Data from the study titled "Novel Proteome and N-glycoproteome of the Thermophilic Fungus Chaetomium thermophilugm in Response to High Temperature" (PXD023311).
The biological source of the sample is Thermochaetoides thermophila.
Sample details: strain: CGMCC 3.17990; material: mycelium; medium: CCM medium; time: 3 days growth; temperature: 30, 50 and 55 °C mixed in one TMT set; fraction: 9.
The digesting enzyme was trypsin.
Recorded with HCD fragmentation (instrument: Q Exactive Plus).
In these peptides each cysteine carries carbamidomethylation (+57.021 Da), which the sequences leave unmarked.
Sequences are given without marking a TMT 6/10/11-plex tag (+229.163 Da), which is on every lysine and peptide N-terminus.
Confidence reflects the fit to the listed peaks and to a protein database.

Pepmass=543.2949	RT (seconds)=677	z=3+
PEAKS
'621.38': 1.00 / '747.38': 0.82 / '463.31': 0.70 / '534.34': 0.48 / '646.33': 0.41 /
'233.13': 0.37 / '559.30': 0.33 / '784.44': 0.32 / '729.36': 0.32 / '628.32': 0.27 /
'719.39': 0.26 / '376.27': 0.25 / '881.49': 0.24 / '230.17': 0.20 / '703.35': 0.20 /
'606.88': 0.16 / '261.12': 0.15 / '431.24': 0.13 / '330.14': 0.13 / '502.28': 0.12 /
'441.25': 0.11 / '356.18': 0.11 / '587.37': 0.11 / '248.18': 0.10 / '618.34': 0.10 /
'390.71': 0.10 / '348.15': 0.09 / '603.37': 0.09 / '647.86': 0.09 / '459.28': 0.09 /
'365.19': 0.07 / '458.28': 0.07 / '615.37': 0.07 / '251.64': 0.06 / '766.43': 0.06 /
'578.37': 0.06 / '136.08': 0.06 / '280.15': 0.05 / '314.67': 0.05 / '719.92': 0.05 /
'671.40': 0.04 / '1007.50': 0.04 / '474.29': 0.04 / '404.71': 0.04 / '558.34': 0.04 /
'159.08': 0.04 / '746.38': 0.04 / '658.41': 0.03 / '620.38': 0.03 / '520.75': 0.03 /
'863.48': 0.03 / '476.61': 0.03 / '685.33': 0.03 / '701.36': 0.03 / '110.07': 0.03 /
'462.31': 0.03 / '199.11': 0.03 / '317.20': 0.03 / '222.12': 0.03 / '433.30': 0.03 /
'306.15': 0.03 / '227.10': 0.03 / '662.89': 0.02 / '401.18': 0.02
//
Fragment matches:
mz,ion
376.27,y1
463.31,y2
534.34,y3
621.38,y4
784.44,y5
881.49,y6
441.25,y6++
317.20,b1
431.24,b2
502.28,b3
559.30,b4
646.33,b5
747.38,b6
1007.50,b8
603.37,y4-H2O
766.43,y5-H2O
863.48,y6-H2O
628.32,b5-H2O
729.36,b6-H2O
474.29,a3
618.34,a5
719.39,a6
159.08,int. SA
199.11,int. TP
233.13,int. PY-CO
261.12,int. PY
330.14,int. PYS-H2O
348.15,int. PYS
136.08,imm. Y
230.17,tag ion
Rank 1: SNAGSTPYSASK
How sure: 99%
Next best: none found
Molecular formula: C64[13C]8H116N16[15N]2O24
Theoretical neutral mass: 1626.8619 Da
Error: +0.6 ppm
Intensity explained: 78%
Backbone bonds with an ion: 11 of 11
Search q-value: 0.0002
Source protein: Uncharacterized protein (CTHT_0001660, G0RZ45)
Location: 190-201
Measured neutral mass: 1626.863 Da
Order taken from the database: none